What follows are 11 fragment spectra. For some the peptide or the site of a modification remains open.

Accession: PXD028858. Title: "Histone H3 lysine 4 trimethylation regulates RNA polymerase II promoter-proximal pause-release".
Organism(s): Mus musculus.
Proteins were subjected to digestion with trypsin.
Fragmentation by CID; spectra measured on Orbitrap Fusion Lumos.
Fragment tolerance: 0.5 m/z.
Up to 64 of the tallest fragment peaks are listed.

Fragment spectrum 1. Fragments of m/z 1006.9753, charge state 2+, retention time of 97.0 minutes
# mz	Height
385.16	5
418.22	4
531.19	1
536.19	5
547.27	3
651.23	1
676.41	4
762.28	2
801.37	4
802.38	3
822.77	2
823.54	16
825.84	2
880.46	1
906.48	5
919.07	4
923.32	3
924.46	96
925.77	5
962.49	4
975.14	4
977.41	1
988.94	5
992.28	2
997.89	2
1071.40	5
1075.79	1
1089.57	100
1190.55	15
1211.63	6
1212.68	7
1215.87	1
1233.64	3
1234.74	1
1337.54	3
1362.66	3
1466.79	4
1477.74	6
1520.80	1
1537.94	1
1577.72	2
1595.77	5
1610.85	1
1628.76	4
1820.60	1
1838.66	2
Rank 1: [+304.2071]-IEEFTPPDEDC[+47.9847]PLR
Confidence in the match: weak, 40%
Neutral mass: 2011.936 Da
Peaks accounted for: 385.16 y3; 418.22 b1; 536.19 y4; 547.27 b2; 651.23 y5; 676.41 b3; 762.28 y6-H2O; 823.54 b4; 906.48 b5-H2O; 924.46 b5; 992.28 y8; 997.89 p-H2O^2; 1071.40 y9-H2O; 1089.57 y9; 1190.55 y10; 1233.64 b8; 1234.74 b8+i; 1337.54 y11; 1362.66 b9; 1466.79 y12; 1477.74 b10; 1577.72 y13-H2O; 1595.77 y13; 1628.76 b11; 1838.66 b13

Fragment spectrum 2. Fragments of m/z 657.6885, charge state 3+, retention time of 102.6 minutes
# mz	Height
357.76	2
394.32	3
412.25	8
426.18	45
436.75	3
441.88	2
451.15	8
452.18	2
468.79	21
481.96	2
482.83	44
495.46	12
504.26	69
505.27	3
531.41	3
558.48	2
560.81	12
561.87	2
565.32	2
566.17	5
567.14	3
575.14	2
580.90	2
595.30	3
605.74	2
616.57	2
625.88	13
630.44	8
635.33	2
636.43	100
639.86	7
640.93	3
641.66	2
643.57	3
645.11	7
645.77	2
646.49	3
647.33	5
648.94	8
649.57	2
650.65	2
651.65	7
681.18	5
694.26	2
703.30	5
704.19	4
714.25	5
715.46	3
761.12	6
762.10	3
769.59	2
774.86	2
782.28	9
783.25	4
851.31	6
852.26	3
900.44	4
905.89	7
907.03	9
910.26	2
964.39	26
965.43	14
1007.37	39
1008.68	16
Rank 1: [TMTpro]-VYM[Oxidation]HLPQTDN[Deamidated]K[TMTpro]
Confidence in the match: strong, 95%
Elemental formula: C75[13C]14H141N17[15N]4O26S; Matched intensity: 53%; Neutral mass: 1970.044 Da
Peaks accounted for: 426.18 b4^2; 451.15 y1; 452.18 y1+i; 468.79 y9^3; 482.83 b5^2; 504.26 y6^2; 560.81 y7^2; 566.17 y2; 595.30 b7^2; 645.77 b8^2; 681.18 y3; 714.25 b3; 782.28 y4; 783.25 y4+i; 851.31 b4; 852.26 b4+i; 964.39 b5; 965.43 b5+i; 1007.37 y6

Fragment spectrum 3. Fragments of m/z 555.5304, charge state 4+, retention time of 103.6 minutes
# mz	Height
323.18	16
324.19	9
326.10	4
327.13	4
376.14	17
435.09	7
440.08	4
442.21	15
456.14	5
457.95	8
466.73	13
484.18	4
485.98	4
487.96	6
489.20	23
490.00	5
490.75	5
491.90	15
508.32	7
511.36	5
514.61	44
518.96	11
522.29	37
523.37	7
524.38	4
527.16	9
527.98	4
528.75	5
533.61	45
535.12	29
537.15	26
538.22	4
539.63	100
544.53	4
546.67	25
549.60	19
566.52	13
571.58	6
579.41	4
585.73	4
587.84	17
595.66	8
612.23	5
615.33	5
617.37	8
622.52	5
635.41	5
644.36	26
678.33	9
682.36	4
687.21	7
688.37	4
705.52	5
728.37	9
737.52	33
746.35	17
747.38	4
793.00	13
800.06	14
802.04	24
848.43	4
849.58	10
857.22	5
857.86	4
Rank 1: [TMTpro]-ALQEWILETDGVSLM[Oxidation]R plus a calcium ion in place of two protons (+37.947 Da), site not determined
Confidence in the match: strong, 90%
Neutral mass: 2218.092 Da
Peaks accounted for: 376.14 b1; 435.09 y3; 466.73 y8^2; 489.20 b2; 522.29 y4; 523.37 y4+i; 587.84 y10^2; 617.37 b3; 644.36 y11^2 or b8^2; 678.33 y6; 728.37 b4-H2O or y12-H2O^2; 737.52 y12^2; 746.35 b4; 747.38 b4+i; 800.06 b11^2; 802.04 y13^2; 849.58 b12^2

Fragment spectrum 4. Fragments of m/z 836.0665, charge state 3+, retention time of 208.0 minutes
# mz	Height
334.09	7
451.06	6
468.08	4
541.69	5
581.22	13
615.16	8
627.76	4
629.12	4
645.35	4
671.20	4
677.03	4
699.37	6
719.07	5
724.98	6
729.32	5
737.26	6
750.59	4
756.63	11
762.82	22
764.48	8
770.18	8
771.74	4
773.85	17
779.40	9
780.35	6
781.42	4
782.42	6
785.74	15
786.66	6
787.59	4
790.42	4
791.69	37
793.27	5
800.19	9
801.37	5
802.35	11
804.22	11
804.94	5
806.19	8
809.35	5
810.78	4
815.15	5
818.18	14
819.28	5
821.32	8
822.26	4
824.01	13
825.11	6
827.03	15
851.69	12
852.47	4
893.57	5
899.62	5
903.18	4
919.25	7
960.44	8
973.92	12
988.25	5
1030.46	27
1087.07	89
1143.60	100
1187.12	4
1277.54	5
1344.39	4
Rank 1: [TMTpro]-YLPDGSYEDW[Oxidation]GVDELIISD
Confidence in the match: weak, 40%
Neutral mass: 2505.178 Da
Peaks accounted for: 334.09 y3; 468.08 b1; 581.22 b2; 615.16 b8^2; 671.20 y6-H2O; 773.85 b10^2; 802.35 b11^2; 804.22 y7; 851.69 b12^2; 960.44 y9; 973.92 b14^2; 1030.46 b15^2; 1087.07 b16^2; 1143.60 b17^2; 1187.12 b18^2; 1277.54 y11; 1344.39 b9

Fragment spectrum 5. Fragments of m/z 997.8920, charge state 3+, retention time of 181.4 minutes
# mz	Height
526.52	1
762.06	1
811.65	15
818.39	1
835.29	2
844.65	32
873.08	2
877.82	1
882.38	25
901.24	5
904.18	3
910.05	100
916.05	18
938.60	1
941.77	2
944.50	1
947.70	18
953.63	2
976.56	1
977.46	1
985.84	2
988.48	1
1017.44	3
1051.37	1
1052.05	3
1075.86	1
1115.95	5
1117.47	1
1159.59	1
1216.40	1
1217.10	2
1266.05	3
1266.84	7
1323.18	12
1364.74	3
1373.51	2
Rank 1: [TMTpro]-K[TMTpro]LSDLQTQLSHEIQSDVLTIN as its M+1 isotope
Confidence in the match: weak, 45%
Lower-ranked matches: [TMTpro]-K[TMTpro]LSDLQTQLSHEIQ[Deamidated]SDVLTIN [very weak, 30%]; [TMTpro]-K[TMTpro]LSDLQTQ[Deamidated]LSHEIQSDVLTIN [very weak, 10%]; [TMTpro]-K[TMTpro]LSDLQ[Deamidated]TQLSHEIQSDVLTIN [very weak, 5%]
Either deamidation, or the instrument picked a heavier isotope.
Neutral mass: 2990.654 Da (M+1 peak)
Peaks accounted for for the first candidate: 811.65 b16^3; 844.65 b17^3; 882.38 b18^3; 916.05 b19^3; 947.70 b20-H2O^3; 953.63 b20^3; 1052.05 b13^2; 1115.95 b14^2; 1217.10 b16^2; 1323.18 b18^2

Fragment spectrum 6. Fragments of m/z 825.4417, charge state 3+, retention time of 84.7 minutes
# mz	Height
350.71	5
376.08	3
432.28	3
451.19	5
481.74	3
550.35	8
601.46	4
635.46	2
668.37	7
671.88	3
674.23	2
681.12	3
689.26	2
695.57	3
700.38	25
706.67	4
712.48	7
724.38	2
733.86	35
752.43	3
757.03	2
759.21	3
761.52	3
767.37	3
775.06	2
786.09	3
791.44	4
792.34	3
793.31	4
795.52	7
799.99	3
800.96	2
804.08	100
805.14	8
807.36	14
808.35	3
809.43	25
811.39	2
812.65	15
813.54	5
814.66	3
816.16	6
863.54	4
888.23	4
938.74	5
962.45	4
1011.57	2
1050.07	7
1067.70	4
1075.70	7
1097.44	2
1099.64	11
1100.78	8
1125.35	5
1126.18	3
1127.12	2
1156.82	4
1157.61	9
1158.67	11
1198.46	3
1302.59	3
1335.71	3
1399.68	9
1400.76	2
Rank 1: [TMTpro]-APQVYVLPPPEEEM[Oxidation]TK[TMTpro] and a sodium ion in place of a proton (+21.982 Da), position not fixed by the fragments
Confidence in the match: weak, 40%
Neutral mass: 2473.303 Da
Peaks accounted for: 451.19 y1; 601.46 b3; 635.46 b9^2; 700.38 b4 or y9^2; 757.03 y10^2; 804.08 b12-H2O^2; 812.65 b12^2; 863.54 b5; 1050.07 y15^2; 1075.70 b7; 1302.59 y8; 1399.68 y9; 1400.76 y9+i

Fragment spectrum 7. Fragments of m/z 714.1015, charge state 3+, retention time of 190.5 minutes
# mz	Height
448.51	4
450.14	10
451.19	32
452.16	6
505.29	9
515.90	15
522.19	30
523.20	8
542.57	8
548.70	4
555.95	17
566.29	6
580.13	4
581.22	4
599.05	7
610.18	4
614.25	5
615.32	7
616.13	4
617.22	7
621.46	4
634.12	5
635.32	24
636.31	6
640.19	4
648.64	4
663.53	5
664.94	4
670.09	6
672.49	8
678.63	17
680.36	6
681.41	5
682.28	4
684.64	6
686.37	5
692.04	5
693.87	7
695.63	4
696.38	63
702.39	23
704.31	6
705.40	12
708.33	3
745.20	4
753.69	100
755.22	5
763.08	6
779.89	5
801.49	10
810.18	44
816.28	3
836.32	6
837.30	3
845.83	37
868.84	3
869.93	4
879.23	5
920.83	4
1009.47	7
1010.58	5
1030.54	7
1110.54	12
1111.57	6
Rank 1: [TMTpro]-YSVQ[Deamidated]LLTPANLLAK[TMTpro]
Confidence in the match: moderate, 65%
Neutral mass: 2139.283 Da
Peaks accounted for: 451.19 y1; 452.16 y1+i; 505.29 y2-NH3 or b6^2; 515.90 y7^2; 522.19 y2; 523.20 y2+i; 555.95 b7^2; 566.29 y8^2; 635.32 y3; 753.69 b11^2; 810.18 b12^2; 845.83 b13^2; 1009.47 b6; 1010.58 b6+i; 1030.54 y7; 1110.54 b7; 1111.57 b7+i

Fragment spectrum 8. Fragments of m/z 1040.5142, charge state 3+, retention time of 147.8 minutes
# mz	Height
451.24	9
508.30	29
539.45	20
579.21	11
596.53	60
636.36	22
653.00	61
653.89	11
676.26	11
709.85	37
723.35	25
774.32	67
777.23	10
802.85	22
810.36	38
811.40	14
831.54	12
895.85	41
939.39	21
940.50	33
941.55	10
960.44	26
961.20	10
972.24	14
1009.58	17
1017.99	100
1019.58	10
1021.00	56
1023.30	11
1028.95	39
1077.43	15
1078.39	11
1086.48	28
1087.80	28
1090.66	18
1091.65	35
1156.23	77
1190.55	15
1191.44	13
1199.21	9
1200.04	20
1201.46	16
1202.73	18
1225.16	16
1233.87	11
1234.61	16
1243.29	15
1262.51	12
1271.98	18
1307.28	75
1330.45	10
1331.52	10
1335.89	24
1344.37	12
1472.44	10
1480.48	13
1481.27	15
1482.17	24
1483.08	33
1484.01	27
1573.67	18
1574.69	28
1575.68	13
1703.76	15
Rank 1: [TMTpro]-EIETYHN[Deamidated]LLEGGQEDFESSGAGK[TMTpro]
Confidence in the match: moderate, 65%
Lower-ranked matches: [TMTpro]-EIETYHNLLEGGQ[Deamidated]EDFESSGAGK[TMTpro] [very weak, 10%]
The doubt is over which residue is modified.
Neutral mass: 3118.521 Da
Peaks accounted for for the first candidate: 451.24 y1; 508.30 y2; 539.45 b6^2; 579.21 y3; 636.36 y4; 676.26 b3; 709.85 b9^2; 723.35 y5; 774.32 b10^2; 802.85 b11^2; 810.36 y6; 811.40 y6+i; 831.54 b12^2; 895.85 b13^2; 939.39 y7; 940.50 b5; 941.55 b5+i; 960.44 b14^2; 1077.43 b6; 1078.39 b6+i; 1086.48 y8; 1090.66 y18^2; 1199.21 b18^2; 1201.46 y9; 1262.51 b20-NH3^2 or b20-H2O^2; 1330.45 y10; 1331.52 y10+i

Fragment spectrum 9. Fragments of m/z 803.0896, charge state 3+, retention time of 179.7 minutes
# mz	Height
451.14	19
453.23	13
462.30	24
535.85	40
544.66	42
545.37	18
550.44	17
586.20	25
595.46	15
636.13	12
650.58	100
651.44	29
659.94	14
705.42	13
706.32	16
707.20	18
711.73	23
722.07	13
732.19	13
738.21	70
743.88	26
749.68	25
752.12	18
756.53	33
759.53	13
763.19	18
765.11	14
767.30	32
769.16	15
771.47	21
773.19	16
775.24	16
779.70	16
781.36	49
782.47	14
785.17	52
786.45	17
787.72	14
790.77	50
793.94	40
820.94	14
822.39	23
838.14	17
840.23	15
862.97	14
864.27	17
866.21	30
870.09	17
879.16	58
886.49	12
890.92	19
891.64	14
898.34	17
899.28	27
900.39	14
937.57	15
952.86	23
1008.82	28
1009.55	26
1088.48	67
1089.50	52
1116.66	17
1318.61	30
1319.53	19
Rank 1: [TMTpro]-SISM[Oxidation]TTFTEPEVLFLQSR as its M+1 isotope
Confidence in the match: moderate, 70%
Neutral mass: 2406.247 Da (M+1 peak)
Peaks accounted for: 544.66 y9^2; 659.94 y11^2 or b9^2; 822.39 b5-H2O or b12^2; 879.16 b13^2; 1088.48 b7 or y9; 1116.66 b17^2; 1318.61 y11 or b9

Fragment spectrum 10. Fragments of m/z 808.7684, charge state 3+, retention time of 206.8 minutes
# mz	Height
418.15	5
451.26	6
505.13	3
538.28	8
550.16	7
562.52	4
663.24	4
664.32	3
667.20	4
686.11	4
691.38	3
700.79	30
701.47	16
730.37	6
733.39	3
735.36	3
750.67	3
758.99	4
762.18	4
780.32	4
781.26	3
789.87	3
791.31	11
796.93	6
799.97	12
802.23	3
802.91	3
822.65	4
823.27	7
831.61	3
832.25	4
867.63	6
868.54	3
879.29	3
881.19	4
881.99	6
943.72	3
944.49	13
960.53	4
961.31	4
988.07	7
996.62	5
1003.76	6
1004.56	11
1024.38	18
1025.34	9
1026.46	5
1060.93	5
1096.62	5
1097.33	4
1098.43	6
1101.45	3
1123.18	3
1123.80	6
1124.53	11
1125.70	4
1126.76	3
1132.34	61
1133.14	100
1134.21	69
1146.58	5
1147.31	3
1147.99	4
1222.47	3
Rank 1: [TMTpro]-LSGEAFDWLLGEIESK[TMTpro] with a sodium ion in place of a proton (+21.982 Da); the site is not settled
Confidence in the match: strong, 90%
Neutral mass: 2423.283 Da
Peaks accounted for: 418.15 b1; 451.26 y1; 505.13 b2; 538.28 y2; 667.20 y3; 691.38 b4; 700.79 y9^2; 780.32 y4; 960.53 y14^2; 1024.38 b7; 1025.34 b7+i; 1101.45 y7

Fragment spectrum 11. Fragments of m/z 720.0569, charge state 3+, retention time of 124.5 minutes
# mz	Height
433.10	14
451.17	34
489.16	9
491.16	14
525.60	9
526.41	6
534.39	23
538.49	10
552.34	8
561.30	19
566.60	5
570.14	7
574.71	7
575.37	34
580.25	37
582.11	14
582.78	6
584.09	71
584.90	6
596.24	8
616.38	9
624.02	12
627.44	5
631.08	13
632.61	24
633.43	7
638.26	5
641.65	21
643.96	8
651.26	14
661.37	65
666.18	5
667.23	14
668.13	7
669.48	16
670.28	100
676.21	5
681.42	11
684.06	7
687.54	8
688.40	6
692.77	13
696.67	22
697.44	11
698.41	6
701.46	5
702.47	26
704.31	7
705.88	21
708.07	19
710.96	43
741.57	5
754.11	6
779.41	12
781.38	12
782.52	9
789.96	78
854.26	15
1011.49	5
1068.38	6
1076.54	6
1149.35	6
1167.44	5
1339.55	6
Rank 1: [TMTpro]-SVPELM[Oxidation]VSSEQAEK[TMTpro]
Confidence in the match: strong, 90%
Elemental formula: C80[13C]14H158N18[15N]4O32S; Matched intensity: 25%; Neutral mass: 2157.149 Da
Peaks accounted for: 433.10 y1-H2O; 451.17 y1; 491.16 b2; 538.49 b7^2; 570.14 b3-H2O; 580.25 y2; 582.11 b8^2 or y8-H2O^2; 651.26 y3; 681.42 b10-H2O^2; 779.41 y4; 789.96 b12^2; 854.26 b13^2; 1076.54 b7